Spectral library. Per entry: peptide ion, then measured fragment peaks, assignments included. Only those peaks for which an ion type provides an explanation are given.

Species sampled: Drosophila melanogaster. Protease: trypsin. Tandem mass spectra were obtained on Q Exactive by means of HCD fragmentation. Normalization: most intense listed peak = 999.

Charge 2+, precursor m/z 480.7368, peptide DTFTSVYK
pk 120.081 999 "immonium F"
pk 129.102 511 "y1-H2O"
pk 130.086 190 "y1-NH3"
pk 136.075 627 "immonium Y"
pk 147.112 316 "y1"
pk 189.086 657 "a2"
pk 199.071 125 "b2-H2O"
pk 217.081 163 "b2"
pk 292.163 80 "y2-H2O"
pk 310.175 517 "y2"
pk 409.243 98 "y3"
pk 496.275 203 "y4"
pk 597.322 356 "y5"
pk 744.391 296 "y6"
Match confidence: 0.99

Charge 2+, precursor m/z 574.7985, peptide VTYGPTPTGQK
pk 101.071 87 "immonium Q"
pk 129.103 492 "y1-H2O"
pk 130.087 396 "y1-NH3"
pk 136.076 999 "immonium Y"
pk 147.113 377 "y1"
pk 173.129 482 "a2"
pk 183.113 97 "b2-H2O"
pk 201.124 473 "b2"
pk 332.190 67 "y3"
pk 364.700 241 "y7++"
pk 530.294 767 "y5"
pk 631.341 69 "y6"
pk 728.394 282 "y7"
pk 785.417 557 "y8"
pk 948.484 446 "y9"
Match confidence: 0.99

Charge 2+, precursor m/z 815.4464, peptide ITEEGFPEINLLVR
pk 102.055 44 "immonium E"
pk 120.081 167 "immonium F"
pk 175.119 105 "y1"
pk 187.071 30 "int(EG)"
pk 187.144 93 "a2"
pk 197.128 143 "b2-H2O"
pk 203.102 33 "int(TE-CO)"
pk 213.087 53 "int(TE-H2O)"
pk 215.139 97 "b2"
pk 227.102 49 "int(PE)"
pk 231.097 101 "int(TE)"
pk 241.082 56 "int(EE-H2O)"
pk 259.092 55 "int(EE)"
pk 298.103 37 "int(EEG-H2O)"
pk 316.112 57 "int(EEG)"
pk 326.171 86 "b3-H2O"
pk 334.140 35 "int(EGF)"
pk 340.188 26 "int(PEI)"
pk 360.139 47 "int(TEE)"
pk 387.271 34 "y3"
pk 454.228 33 "int(PEIN)"
pk 477.292 70 "y8++"
pk 567.313 39 "int(PEINL)"
pk 614.397 51 "y5"
pk 727.481 108 "y6"
pk 856.528 41 "y7"
pk 936.558 28 "y8-NH3"
pk 953.577 999 "y8"
pk 1100.646 90 "y9"
pk 1157.667 203 "y10"
pk 1286.708 84 "y11"
pk 1415.749 70 "y12"
Match confidence: 0.99